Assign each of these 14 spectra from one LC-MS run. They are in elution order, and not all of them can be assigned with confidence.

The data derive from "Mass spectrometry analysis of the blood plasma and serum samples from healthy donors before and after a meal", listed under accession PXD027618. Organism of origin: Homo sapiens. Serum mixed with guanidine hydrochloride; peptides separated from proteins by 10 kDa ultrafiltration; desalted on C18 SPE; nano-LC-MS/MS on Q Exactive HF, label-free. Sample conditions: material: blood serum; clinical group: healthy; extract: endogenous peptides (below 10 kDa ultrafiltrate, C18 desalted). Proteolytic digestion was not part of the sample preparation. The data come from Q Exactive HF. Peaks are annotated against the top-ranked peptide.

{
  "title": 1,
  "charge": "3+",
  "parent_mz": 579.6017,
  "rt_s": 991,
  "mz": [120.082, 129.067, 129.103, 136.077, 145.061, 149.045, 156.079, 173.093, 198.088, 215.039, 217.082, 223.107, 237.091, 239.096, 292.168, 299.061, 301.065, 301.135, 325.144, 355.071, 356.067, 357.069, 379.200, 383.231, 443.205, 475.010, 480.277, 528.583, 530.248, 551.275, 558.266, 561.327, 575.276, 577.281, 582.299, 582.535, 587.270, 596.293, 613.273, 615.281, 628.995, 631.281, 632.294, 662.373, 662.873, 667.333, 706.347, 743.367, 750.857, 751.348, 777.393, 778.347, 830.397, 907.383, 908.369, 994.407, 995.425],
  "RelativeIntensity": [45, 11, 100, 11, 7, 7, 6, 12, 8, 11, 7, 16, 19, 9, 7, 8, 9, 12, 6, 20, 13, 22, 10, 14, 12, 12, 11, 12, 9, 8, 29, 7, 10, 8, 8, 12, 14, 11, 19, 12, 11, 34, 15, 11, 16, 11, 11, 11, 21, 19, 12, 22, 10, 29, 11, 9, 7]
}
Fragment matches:
120.082 immonium F
136.077 b2++
156.079 b3-NH3++
173.093 y2-CH4SO
237.091 y2
379.200 KSY internal
443.205 b4
558.266 prec-CH4SO+++
613.273 b6-H2O
615.281 y5
631.281 b6
743.367 y6
750.857 b13++
778.347 b7
830.397 y7
907.383 b8
994.407 b9
Shortlist:
#1 NRGDSTFESKSYKM(ox)A - 99%
Mods: oxidation on M14 | Calculated monoisotopic mass: 1735.7835 Da | Protein: Fibrinogen alpha chain (FGA, P02671) | Position in protein: 590-604

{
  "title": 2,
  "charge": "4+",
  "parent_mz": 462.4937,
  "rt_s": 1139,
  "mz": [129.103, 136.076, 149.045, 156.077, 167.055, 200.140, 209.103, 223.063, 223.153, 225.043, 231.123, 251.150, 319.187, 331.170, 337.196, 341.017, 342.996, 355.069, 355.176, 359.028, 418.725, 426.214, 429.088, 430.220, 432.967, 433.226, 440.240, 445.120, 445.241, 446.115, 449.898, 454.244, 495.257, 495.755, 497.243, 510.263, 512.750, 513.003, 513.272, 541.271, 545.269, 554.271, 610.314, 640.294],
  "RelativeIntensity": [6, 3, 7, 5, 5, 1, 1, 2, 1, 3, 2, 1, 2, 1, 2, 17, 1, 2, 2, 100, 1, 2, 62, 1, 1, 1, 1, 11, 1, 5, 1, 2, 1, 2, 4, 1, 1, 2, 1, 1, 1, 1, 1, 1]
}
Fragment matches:
156.077 y1
209.103 b2
331.170 b7-NH3++
355.176 y3
418.725 b9++
426.214 y4
445.241 b10-H2O++
454.244 b10++
495.755 b11-H2O++
497.243 y5
541.271 y11-NH3++
610.314 b13-H2O++
Shortlist:
#1 HAAKQAAASATQTIAAAQH - 90%
Mods: none | Calculated monoisotopic mass: 1845.9446 Da | Protein: Talin-1 (TLN1, Q9Y490) | Position in protein: 919-937

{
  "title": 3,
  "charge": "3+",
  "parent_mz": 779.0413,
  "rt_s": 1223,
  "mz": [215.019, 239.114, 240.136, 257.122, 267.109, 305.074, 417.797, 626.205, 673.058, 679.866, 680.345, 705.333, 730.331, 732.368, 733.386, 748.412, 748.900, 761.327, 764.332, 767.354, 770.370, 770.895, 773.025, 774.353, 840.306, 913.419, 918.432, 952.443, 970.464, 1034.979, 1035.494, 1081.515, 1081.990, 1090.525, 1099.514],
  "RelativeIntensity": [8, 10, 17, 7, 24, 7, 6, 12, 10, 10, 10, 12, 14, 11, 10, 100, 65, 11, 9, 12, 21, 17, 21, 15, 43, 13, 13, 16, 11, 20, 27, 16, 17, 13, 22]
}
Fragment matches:
239.114 a2
257.122 y2
267.109 b2
626.205 b5
748.412 y13++
840.306 b7
1081.515 b19-H2O++
1090.525 b19++
1099.514 y19++
Shortlist:
#1 HEEDDVDVRPARKSEAPFTH - 90%
Mods: none | Calculated monoisotopic mass: 2334.0989 Da | Protein: Nexilin (NEXN, Q0ZGT2) | Position in protein: 490-509

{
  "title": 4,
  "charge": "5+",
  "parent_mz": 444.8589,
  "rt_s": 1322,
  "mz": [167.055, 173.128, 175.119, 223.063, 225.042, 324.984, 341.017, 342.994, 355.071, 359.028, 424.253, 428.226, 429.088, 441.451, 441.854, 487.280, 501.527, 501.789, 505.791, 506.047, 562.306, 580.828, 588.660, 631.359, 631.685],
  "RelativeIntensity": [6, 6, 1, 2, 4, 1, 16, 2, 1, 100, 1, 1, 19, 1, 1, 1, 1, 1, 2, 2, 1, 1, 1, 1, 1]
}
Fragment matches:
173.128 a2
441.451 prec-NH3^5
562.306 y5
580.828 b10++
588.660 y15+++
631.359 y16+++
Shortlist:
#1 SLKKAFSRQNIEKKMNKLG - 60%

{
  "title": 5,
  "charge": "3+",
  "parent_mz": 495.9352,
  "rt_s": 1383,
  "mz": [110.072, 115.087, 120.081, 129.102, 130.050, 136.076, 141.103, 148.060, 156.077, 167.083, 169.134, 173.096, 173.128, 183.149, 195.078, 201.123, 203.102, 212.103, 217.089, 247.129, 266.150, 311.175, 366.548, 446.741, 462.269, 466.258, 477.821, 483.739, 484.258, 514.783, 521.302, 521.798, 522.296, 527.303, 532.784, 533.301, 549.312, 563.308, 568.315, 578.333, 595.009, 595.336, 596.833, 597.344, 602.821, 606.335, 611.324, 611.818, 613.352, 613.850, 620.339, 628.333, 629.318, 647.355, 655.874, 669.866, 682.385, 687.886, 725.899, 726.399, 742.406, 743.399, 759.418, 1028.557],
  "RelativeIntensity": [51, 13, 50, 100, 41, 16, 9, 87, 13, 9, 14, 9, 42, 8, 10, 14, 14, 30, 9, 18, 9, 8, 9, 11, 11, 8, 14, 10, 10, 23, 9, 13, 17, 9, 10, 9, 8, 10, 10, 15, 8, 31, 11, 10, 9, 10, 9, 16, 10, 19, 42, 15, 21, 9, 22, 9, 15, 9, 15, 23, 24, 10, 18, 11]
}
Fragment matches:
130.050 y1-H2O
148.060 y1
203.102 a2
247.129 y2
462.269 b8-H2O++
514.783 b9++
563.308 b10++
611.324 b5-H2O
611.818 b11-NH3++
620.339 b11++
629.318 b5
669.866 b12++
742.406 b6
1028.557 b9
Shortlist:
#1 TERLELKASPNVE - 99%
Mods: none | Calculated monoisotopic mass: 1484.7835 Da | Protein: Lipopolysaccharide-responsive and beige-like anchor protein (LRBA, P50851) | Position in protein: 1253-1265

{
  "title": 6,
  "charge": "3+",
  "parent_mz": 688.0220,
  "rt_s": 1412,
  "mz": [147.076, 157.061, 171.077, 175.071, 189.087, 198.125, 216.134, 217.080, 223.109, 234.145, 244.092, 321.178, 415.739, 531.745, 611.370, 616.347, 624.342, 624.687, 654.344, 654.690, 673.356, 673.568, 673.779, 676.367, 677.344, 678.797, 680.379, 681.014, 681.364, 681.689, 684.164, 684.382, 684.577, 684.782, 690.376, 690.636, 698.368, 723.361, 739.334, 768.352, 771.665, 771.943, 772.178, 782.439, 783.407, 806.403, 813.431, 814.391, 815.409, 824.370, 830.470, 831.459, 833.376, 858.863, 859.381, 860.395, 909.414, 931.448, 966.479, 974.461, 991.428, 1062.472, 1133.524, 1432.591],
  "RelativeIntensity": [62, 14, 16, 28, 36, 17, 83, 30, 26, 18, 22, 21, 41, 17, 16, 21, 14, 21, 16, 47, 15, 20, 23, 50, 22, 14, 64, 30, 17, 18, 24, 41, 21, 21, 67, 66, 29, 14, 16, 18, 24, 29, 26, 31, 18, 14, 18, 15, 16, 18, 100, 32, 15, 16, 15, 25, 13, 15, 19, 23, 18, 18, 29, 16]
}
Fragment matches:
189.087 a2
217.080 b2
415.739 y8++
531.745 b10++
830.470 y8
860.395 b8
991.428 b9
1062.472 b10
1133.524 b11
Shortlist:
#1 SELTKDDAMAAVPAKVSKNS - 90%
Mods: none | Calculated monoisotopic mass: 2061.0412 Da | Protein: Protein diaphanous homolog 1 (DIAPH1, O60610) | Position in protein: 1235-1254

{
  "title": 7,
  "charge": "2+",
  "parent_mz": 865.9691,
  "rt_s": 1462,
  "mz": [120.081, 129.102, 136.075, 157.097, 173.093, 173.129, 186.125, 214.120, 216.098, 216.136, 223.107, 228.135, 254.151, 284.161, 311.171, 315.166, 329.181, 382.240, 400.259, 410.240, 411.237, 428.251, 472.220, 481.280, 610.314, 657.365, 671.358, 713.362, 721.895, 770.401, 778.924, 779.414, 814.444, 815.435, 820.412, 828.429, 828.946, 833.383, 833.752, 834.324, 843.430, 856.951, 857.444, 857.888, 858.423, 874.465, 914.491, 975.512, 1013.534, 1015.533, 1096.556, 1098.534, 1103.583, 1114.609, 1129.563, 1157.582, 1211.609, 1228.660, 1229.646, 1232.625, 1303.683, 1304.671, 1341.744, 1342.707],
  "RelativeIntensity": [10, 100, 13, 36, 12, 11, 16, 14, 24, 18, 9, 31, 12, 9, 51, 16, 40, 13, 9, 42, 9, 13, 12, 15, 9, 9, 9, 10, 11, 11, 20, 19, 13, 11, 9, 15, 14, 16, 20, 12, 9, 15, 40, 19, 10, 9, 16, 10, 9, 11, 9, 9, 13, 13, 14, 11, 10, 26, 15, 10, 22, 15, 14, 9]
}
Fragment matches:
129.102 a2
157.097 b2
173.093 AT internal
186.125 NV-CO internal
214.120 NV internal
216.098 TN internal
228.135 b3
311.171 b4-H2O
315.166 VTN internal
329.181 b4
400.259 a5
410.240 b5-H2O
428.251 b5
481.280 b6-H2O
610.314 b7-H2O
721.895 b14++
770.401 b15-NH3++
778.924 b15++
779.414 y15-NH3++
828.946 y16-NH3++
857.444 prec-NH3++
874.465 y8
975.512 y9
1114.609 b11
1303.683 y12
1341.744 b13
Shortlist:
#1 GVATVAEKTKEQVTNVG - 99%
Mods: none | Calculated monoisotopic mass: 1729.9210 Da | Protein: Alpha-synuclein (SNCA, P37840) | Position in protein: 51-67

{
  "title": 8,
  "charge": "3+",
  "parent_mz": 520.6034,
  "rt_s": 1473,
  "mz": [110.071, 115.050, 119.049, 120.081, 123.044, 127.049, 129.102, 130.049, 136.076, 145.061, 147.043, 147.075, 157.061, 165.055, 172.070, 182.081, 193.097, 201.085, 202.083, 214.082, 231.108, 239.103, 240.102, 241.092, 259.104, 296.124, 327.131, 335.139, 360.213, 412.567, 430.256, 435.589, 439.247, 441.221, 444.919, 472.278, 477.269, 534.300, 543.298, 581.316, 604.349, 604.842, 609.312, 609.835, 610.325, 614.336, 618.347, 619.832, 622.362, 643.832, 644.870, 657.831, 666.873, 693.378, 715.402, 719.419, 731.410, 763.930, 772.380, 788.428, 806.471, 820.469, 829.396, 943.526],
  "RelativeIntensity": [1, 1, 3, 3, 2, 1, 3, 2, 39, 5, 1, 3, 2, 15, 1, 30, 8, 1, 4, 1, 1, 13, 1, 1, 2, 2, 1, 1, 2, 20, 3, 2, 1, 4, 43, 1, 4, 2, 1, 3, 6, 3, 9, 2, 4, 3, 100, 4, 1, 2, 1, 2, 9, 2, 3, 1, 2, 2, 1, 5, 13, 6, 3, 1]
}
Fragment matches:
130.049 y1-NH3
136.076 immonium Y
147.075 y1
441.221 b4
581.316 a6
609.312 b6
657.831 b12++
731.410 y6
772.380 b7
788.428 y7
829.396 b8
Shortlist:
#1 (ac)-ANRGPAYGLSREVQ - 90%
Mods: acetylation on the N-terminus | Calculated monoisotopic mass: 1558.7852 Da | Protein: Transgelin-2 (TAGLN2, P37802) | Position in protein: 2-15

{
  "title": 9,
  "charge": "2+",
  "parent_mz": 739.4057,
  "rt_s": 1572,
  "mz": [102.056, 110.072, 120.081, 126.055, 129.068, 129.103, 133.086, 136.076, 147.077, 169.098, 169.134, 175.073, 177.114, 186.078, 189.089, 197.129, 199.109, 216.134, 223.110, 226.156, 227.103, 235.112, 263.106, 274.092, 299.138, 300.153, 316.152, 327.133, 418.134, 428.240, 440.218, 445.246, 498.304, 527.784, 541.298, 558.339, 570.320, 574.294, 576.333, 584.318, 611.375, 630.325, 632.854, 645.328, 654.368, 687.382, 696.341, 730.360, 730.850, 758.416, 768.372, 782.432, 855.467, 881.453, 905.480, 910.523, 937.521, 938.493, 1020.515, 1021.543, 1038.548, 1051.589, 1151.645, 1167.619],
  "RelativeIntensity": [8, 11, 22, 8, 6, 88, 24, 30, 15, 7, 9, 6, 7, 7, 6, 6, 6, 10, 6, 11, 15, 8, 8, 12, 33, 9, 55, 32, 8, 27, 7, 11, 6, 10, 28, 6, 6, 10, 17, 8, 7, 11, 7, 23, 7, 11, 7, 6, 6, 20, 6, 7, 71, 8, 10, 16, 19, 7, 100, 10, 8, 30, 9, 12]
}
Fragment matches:
102.056 immonium E
136.076 immonium Y
299.138 a2
316.152 y3
327.133 b2
440.218 b3
541.298 y5
576.333 y11++
696.341 b6
910.523 y9
937.521 b8
Shortlist:
#1 YYLQGAKIPKPEA - 98%
Mods: none | Calculated monoisotopic mass: 1476.7977 Da | Protein: Inter-alpha-trypsin inhibitor heavy chain H4 (ITIH4, Q14624) | Position in protein: 627-639

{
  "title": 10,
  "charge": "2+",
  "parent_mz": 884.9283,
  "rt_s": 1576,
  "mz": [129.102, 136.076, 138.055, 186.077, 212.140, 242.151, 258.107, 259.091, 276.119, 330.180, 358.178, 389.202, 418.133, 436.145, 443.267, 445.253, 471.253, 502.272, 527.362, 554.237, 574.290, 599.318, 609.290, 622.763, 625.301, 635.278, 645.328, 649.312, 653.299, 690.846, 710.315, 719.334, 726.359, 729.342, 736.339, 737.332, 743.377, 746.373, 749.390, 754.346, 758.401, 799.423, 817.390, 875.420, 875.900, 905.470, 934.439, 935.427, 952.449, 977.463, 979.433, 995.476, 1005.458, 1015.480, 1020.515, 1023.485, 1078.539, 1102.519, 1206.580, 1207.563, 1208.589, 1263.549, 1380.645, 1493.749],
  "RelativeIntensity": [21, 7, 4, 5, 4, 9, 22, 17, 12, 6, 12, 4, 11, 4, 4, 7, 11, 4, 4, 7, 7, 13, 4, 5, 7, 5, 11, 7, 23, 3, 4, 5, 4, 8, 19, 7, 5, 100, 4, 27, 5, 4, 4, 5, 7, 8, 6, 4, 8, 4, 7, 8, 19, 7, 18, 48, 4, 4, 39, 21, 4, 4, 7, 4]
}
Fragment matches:
136.076 immonium Y
242.151 LQ internal
258.107 y2-H2O
259.091 y2-NH3
276.119 y2
358.178 PPY internal
389.202 y3
554.237 b6
599.318 PPYLQ internal
609.290 b13++
625.301 a7
635.278 b7-H2O
649.312 y5
653.299 b7
729.342 y6-NH3
736.339 b8-H2O
737.332 b8-NH3
746.373 y6
754.346 b8
934.439 b10-H2O
935.427 b10-NH3
952.449 b10
1005.458 b11-H2O
1023.485 b11
1102.519 b12-H2O
1380.645 b14
1493.749 b15
Shortlist:
#1 ASHSGNVTPTAPPYLQE - 99%
Mods: none | Calculated monoisotopic mass: 1767.8428 Da | Protein: Type 2 phosphatidylinositol 4,5-bisphosphate 4-phosphatase (PIP4P2, Q8N4L2) | Position in protein: 15-31

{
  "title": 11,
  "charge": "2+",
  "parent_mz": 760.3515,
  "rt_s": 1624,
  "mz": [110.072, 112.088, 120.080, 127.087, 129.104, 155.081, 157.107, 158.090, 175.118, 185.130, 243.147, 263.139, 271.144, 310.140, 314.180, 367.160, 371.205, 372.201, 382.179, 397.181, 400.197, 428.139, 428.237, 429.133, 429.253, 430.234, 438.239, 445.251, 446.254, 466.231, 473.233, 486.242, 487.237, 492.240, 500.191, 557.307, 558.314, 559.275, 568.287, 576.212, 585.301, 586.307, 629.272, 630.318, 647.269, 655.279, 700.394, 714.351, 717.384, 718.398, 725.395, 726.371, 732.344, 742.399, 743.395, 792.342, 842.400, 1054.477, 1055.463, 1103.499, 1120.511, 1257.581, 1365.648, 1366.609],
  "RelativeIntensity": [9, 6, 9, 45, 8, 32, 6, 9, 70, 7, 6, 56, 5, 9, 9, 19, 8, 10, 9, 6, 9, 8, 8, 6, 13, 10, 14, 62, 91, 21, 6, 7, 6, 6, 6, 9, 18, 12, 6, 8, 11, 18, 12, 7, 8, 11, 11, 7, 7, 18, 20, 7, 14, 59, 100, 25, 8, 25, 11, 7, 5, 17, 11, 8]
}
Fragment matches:
110.072 immonium H
120.080 immonium F
127.087 a2
155.081 b2
263.139 y2
310.140 PPD internal
367.160 b4
400.197 y3
438.239 a5
466.231 b5
842.400 y7
1054.477 y9
1120.511 b11
1257.581 b12
1365.648 y12
Shortlist:
#1 GPPDVPDHAAYHPF - 90%
Mods: none | Calculated monoisotopic mass: 1518.6892 Da | Protein: Inter-alpha-trypsin inhibitor heavy chain H4 (ITIH4, Q14624) | Position in protein: 674-687

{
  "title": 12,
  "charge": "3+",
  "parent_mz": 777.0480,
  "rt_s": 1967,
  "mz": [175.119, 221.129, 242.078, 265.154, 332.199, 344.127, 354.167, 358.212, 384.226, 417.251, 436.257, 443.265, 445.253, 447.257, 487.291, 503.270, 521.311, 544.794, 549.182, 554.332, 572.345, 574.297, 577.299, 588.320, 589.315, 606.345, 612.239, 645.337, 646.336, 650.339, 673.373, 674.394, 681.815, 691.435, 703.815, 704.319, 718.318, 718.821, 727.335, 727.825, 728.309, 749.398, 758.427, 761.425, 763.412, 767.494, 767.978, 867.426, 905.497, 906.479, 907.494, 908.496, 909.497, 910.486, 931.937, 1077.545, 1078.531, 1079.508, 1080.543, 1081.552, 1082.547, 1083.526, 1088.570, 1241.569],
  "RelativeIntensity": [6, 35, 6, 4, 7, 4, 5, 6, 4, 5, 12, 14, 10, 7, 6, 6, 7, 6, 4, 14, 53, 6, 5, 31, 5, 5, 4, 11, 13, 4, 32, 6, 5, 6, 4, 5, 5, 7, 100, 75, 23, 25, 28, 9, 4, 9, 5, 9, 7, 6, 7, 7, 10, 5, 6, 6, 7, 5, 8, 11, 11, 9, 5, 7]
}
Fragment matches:
354.167 b3
544.794 y10++
718.318 b13-NH3++
718.821 b13-NH3++ iso1
749.398 y7
867.426 y16++
931.937 y17++
1088.570 y10
1241.569 b11
Shortlist:
#1 (pyro)-QEILESEEKGDPNKPSGFRSV - 90%
Mods: cyclisation to pyroglutamate on the N-terminus | Calculated monoisotopic mass: 2328.1234 Da | Protein: PDZ and LIM domain protein 1 (PDLIM1, O00151) | Position in protein: 220-240

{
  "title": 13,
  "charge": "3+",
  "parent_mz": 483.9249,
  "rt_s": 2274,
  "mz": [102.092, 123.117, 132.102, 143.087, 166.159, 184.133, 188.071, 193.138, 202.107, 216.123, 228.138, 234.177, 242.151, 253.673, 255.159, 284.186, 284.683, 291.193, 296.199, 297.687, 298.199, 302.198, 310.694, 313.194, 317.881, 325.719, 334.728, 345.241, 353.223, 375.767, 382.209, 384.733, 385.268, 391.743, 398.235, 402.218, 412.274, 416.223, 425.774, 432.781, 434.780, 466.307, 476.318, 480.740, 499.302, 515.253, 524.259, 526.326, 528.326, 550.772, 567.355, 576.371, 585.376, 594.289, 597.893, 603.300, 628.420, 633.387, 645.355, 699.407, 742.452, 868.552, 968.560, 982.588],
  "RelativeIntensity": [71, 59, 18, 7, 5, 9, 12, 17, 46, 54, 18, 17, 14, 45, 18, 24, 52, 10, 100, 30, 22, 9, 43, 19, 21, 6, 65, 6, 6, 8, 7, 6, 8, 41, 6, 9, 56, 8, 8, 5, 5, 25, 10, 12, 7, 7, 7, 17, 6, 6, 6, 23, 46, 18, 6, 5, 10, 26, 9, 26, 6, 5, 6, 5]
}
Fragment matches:
132.102 y1
416.223 b6++
480.740 b7++
515.253 b8-H2O++
524.259 b8++
550.772 b9-H2O++
594.289 b10-H2O++
603.300 b10++
645.355 b5
Shortlist:
#1 THRIHWESASLL - 90%
Mods: none | Calculated monoisotopic mass: 1448.7524 Da | Protein: Complement C3 (C3, P01024) | Position in protein: 1308-1319

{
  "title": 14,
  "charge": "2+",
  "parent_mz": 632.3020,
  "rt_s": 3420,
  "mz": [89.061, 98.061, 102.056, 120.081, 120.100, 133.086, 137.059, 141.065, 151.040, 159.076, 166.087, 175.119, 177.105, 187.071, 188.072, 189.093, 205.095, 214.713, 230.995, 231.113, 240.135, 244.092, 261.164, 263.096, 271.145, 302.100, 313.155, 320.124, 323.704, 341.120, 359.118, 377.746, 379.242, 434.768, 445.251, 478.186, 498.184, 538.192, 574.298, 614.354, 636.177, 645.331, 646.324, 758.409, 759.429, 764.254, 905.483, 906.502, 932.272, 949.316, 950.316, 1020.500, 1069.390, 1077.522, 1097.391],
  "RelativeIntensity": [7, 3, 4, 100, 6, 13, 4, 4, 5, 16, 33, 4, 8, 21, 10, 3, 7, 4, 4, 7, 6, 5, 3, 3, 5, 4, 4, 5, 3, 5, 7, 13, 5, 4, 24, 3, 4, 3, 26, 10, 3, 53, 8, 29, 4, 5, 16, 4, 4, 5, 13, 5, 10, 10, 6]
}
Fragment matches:
102.056 immonium E
120.081 immonium F
159.076 a2
175.119 y1
187.071 b2
244.092 b3
302.100 EGD internal
320.124 GDF internal
359.118 b4
445.251 y5
574.298 y6
645.331 y7
758.409 y8
905.483 y9
1020.500 y10
1077.522 y11
Shortlist:
#1 GEGDFLAEGGGVR - 99%
Mods: none | Calculated monoisotopic mass: 1262.5891 Da | Protein: Fibrinogen alpha chain (FGA, P02671) | Position in protein: 23-35